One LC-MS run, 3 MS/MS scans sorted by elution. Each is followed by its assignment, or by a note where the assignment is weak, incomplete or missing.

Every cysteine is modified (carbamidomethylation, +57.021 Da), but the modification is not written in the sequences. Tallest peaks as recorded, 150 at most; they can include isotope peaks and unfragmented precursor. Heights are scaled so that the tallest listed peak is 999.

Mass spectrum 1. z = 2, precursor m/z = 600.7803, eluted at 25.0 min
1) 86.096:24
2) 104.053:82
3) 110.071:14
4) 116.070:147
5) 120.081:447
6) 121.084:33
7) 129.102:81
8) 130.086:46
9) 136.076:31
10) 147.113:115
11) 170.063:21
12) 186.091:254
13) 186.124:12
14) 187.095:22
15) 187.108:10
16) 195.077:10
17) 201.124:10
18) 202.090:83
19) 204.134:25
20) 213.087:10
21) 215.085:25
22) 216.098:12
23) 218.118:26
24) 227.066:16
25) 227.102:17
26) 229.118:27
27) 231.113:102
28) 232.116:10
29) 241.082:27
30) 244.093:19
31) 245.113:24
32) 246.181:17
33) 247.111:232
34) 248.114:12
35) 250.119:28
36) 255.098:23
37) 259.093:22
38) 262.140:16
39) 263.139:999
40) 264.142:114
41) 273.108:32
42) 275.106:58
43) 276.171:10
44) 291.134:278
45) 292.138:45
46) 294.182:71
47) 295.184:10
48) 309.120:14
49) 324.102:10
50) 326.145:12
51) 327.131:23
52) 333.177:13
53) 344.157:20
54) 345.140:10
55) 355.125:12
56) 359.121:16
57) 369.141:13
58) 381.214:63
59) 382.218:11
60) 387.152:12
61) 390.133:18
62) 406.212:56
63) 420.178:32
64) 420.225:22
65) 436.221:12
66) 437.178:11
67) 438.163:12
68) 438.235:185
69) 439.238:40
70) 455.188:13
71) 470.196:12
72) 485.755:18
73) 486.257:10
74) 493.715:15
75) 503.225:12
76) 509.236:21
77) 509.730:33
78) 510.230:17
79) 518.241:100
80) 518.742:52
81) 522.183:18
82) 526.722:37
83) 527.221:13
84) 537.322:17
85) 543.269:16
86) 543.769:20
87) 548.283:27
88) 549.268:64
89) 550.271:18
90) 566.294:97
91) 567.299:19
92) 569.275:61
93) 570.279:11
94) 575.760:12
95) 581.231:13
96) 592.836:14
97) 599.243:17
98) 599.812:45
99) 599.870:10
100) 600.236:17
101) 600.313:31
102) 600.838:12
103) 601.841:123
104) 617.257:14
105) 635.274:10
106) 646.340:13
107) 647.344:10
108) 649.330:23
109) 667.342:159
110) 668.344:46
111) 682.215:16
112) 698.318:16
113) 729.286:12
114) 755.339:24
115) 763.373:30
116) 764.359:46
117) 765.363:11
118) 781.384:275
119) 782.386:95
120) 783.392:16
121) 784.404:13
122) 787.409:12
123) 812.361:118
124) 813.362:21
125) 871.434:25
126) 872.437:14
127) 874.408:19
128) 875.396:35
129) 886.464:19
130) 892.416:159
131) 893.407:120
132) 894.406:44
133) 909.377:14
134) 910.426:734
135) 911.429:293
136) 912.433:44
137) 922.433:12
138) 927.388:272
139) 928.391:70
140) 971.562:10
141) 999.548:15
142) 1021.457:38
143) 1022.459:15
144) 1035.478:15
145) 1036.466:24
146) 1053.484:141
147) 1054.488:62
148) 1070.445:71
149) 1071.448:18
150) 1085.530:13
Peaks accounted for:
147.113 → y1 +K
294.182 → y2 +F
381.214 → y3 +S
438.235 → y4 +G
566.294 → y5 +Q
667.342 → y6 +T
781.384 → y7 +N
910.426 → y8 +E
1053.484 → y9 +E[+14.0157]
291.134 → b2 +FE[+14.0157]
420.178 → b3 +E
635.274 → b5 +NT
129.102 → y1-H2O
130.086 → y1-NH3
276.171 → y2-H2O
420.225 → y4-H2O
548.283 → y5-H2O
549.268 → y5-NH3
649.330 → y6-H2O
763.373 → y7-H2O
764.359 → y7-NH3
892.416 → y8-H2O
893.407 → y8-NH3
1035.478 → y9-H2O
1036.466 → y9-NH3
518.241 → y9-H2O^2+
617.257 → b5-H2O
263.139 → a2
216.098 → int(NT)
244.093 → int(EN)
245.113 → int(E[+14.0157]E-CO)
255.098 → int(E[+14.0157]E-H2O)
273.108 → int(E[+14.0157]E)
326.145 → int(NTQ-H2O)
327.131 → int(ENT-H2O)
344.157 → int(NTQ)
345.140 → int(ENT)
369.141 → int(E[+14.0157]EN-H2O)
387.152 → int(E[+14.0157]EN)
120.081 → imm F
121.084 → imm F M+1
264.142 → a2 M+1
292.138 → b2 M+1
295.184 → y2 M+1
382.218 → y3 M+1
439.238 → y4 M+1
518.742 → y9-H2O^2+ M+1
550.271 → y5-NH3 M+1
567.299 → y5 M+1
668.344 → y6 M+1
765.363 → y7-NH3 M+1
782.386 → y7 M+1
783.392 → y7 M+2
894.406 → y8-NH3 M+1
911.429 → y8 M+1
912.433 → y8 M+2
1054.488 → y9 M+1
What it could be:
#1 FE[+14.0157]ENTQGSFK (confidence 0.90)
Modified residues: methylation on E2; Theoretical neutral mass: 1199.5459 Da; Explained intensity: 64%

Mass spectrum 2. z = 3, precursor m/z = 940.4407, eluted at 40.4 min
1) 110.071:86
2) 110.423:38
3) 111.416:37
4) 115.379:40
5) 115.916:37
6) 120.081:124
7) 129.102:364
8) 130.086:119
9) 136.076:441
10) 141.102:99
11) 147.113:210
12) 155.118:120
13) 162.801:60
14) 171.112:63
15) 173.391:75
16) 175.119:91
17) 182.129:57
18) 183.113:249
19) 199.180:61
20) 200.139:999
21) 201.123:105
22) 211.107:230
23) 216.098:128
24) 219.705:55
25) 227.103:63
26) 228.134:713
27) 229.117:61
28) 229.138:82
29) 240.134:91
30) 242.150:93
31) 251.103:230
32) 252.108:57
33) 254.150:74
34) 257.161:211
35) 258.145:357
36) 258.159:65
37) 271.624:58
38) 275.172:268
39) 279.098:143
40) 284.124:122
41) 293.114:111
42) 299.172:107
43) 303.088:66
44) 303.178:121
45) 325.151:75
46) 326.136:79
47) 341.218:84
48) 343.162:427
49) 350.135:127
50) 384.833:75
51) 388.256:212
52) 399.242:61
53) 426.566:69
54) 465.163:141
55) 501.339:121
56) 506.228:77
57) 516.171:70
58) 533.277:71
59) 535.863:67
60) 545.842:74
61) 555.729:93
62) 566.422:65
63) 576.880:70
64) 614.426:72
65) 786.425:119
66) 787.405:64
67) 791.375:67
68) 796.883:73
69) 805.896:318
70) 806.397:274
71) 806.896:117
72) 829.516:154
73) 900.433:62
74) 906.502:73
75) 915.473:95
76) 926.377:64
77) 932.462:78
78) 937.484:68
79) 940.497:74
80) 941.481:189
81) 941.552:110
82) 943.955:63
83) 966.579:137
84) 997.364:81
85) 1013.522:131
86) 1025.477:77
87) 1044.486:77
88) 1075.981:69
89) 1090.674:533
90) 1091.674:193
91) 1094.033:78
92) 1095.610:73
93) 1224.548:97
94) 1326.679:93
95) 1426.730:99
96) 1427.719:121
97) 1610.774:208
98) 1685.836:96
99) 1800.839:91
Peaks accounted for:
147.113 → y1 +K
275.172 → y2 +Q
388.256 → y3 +I
501.339 → y4 +L
614.426 → y5 +L
829.516 → y7 +TN
966.579 → y8 +H
1095.610 → y9 +E
1426.730 → y12 +TDD
1685.836 → y14 +GW[+15.9949]
900.433 → y15^2+ +N
943.955 → y16^2+ +S
228.134 → b2 +NL
343.162 → b3 +D
506.228 → b4 +Y
129.102 → y1-H2O
130.086 → y1-NH3
257.161 → y2-H2O
258.145 → y2-NH3
1610.774 → y13-H2O
805.896 → y13-H2O^2+
211.107 → b2-NH3
325.151 → b3-H2O
326.136 → b3-NH3
200.139 → a2
171.112 → int(GI)
201.123 → int(LD-CO)
216.098 → int(QS)
229.117 → int(LD)
242.150 → int(IQ)
251.103 → int(DY-CO)
279.098 → int(DY)
293.114 → int(YE)
299.172 → int(GIQ)
341.218 → int(NLL)
350.135 → int(YEG)
465.163 → int(DYEG)
110.071 → imm H
136.076 → imm Y
229.138 → b2 M+1
252.108 → int(DY-CO) M+1
806.397 → y13-H2O^2+ M+1
806.896 → y13-H2O^2+ M+2
What it could be:
#1 NLDYEGIQSNGW[+15.9949]TDDEHTNLLIQK (confidence 0.70)

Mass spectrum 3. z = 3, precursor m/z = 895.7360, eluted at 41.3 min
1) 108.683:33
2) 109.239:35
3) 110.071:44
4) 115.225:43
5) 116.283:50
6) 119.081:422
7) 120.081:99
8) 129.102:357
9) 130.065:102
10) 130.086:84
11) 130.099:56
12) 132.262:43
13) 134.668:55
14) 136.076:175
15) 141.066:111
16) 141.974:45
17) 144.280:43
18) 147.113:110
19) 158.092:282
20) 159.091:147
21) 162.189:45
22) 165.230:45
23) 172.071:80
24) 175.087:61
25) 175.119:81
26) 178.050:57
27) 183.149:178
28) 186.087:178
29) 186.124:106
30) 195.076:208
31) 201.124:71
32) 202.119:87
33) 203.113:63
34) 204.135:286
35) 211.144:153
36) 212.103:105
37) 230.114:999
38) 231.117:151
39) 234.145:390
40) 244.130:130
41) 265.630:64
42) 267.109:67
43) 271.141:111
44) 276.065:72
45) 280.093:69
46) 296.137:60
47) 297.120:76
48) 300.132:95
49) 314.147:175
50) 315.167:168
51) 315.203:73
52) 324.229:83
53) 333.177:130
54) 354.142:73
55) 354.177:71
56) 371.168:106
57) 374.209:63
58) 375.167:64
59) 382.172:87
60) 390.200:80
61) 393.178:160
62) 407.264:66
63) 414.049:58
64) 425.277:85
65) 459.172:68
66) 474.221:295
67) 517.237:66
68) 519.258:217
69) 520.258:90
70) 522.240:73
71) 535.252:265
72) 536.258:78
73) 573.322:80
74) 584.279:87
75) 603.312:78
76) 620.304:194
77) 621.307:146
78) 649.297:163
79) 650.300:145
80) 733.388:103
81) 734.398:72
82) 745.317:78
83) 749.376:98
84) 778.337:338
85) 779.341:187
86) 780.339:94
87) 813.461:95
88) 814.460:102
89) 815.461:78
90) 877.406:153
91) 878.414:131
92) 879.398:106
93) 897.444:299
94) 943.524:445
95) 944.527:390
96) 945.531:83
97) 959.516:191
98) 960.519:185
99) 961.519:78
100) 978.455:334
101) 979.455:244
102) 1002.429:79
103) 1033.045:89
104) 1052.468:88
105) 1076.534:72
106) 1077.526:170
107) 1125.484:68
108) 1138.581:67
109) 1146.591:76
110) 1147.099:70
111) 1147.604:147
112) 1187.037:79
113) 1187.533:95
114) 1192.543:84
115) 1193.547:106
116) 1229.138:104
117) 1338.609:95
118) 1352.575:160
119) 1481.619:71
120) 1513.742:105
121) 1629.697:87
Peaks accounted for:
147.113 → y1 +K
234.145 → y2 +S
175.087 → y3^2+ +D
535.252 → y4 +W
649.297 → y5 +N
778.337 → y6 +E
877.406 → y7 +V
978.455 → y8 +T
1077.526 → y9 +V
1192.543 → y10 +D
1352.575 → y11 +C
1481.619 → y12 +E
186.087 → b2 +NA
314.147 → b3 +Q
371.168 → b4 +G
584.279 → b6 +NV
129.102 → y1-H2O
130.086 → y1-NH3
517.237 → y4-H2O
296.137 → b3-H2O
297.120 → b3-NH3
354.142 → b4-NH3
158.092 → a2
271.141 → int(GNV)
300.132 → int(QGN)
375.167 → int(MDK)
522.240 → int(MDKF)
120.081 → imm F
159.091 → imm W
536.258 → y4 M+1
779.341 → y6 M+1
780.339 → y6 M+2
878.414 → y7 M+1
979.455 → y8 M+1
1193.547 → y10 M+1
What it could be:
#1 NAQGNVVMDKFECDVTVENWDSK (confidence 0.99)
Modified residues: only the fixed ones; Theoretical neutral mass: 2684.1847 Da; Explained intensity: 33%

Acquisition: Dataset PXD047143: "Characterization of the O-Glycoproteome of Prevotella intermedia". This one is from Prevotella intermedia ATCC 25611 = DSM 20706. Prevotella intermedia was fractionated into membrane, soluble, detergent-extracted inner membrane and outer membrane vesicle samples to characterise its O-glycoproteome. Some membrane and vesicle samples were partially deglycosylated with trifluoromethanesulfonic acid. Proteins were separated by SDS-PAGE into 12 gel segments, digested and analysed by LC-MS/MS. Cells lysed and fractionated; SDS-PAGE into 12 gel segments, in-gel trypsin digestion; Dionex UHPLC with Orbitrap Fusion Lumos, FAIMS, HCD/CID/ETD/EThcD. Experimental condition: strain: ATCC 25611. The protease here was trypsin. MS instrument: Orbitrap Fusion Lumos.